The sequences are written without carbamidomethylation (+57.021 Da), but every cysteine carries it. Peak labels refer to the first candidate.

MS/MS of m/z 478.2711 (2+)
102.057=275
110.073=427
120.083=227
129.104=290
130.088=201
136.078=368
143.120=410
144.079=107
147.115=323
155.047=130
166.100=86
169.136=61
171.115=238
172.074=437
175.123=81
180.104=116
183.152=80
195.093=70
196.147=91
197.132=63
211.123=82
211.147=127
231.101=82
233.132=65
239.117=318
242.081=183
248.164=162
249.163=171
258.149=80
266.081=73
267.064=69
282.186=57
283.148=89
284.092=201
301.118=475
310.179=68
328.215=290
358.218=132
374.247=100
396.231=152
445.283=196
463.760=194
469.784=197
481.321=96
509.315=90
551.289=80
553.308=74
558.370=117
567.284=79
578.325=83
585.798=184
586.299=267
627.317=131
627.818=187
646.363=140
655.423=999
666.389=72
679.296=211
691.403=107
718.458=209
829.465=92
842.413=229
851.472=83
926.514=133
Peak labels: y1 +K (147.115), y3 +NL (374.247), y4 +A (445.283), y5 +L (558.370), y6 +P (655.423), y6^2 (328.215), b2 +NG (172.074), b3 +E (301.118), y1-H2O (129.104), y1-NH3 (130.088), b2-NH3 (155.047), b3-NH3 (284.092), a2 (144.079), internal PLA (282.186), internal PLAN (396.231), internal PLANL (509.315), Imm-E (102.057)
Leading candidate: NGEPLANLK - confident
Elemental formula: C41H70N12O14; Mass error: +14.8 ppm; Share of listed intensity explained: 39%; Backbone bonds with an ion: 6 of 8; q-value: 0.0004; Observed mass: 954.528 Da

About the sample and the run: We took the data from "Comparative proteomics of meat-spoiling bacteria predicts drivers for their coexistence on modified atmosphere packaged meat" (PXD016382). The digest was prepared with trypsin. Peptides were fragmented with HCD and the spectra were recorded on Q Exactive HF-X.